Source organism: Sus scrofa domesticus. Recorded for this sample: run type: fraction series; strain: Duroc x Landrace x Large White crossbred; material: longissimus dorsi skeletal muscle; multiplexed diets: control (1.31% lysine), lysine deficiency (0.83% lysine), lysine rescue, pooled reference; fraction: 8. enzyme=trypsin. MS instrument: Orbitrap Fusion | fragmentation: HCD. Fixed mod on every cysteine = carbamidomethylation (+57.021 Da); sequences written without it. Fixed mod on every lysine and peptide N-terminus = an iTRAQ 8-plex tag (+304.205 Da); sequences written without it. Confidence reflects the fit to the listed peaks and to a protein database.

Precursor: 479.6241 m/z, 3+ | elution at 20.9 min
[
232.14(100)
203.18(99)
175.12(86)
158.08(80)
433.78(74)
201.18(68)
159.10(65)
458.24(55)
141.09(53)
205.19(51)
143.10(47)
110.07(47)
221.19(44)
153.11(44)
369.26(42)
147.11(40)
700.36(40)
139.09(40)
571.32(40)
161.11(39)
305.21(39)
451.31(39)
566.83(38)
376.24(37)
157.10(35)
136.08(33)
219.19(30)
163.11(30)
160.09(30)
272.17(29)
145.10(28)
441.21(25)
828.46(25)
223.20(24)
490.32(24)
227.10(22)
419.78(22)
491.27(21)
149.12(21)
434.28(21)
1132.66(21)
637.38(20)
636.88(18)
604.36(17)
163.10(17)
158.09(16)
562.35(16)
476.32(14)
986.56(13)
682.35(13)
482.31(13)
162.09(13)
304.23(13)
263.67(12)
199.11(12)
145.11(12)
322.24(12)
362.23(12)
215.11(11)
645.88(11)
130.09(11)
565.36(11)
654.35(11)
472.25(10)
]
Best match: KELPEGR
P(correct): 95%
Elemental formula: C49[13C]14H109N17[15N]2O18; Monoisotopic mass: 1435.8608 Da; Explained intensity: 26%; Backbone bonds with an ion: 5 of 6
Annotation:
y2+ 232.14
y1+ 175.12
b2++ 433.78
y4+ 458.24
b1++ 369.26
y6+ 700.36
y5+ 571.32
y4-NH3+ 441.21
b3++ 490.32
y1-NH3+ 158.09
y6-H2O+ 682.35
y2-NH3+ 215.11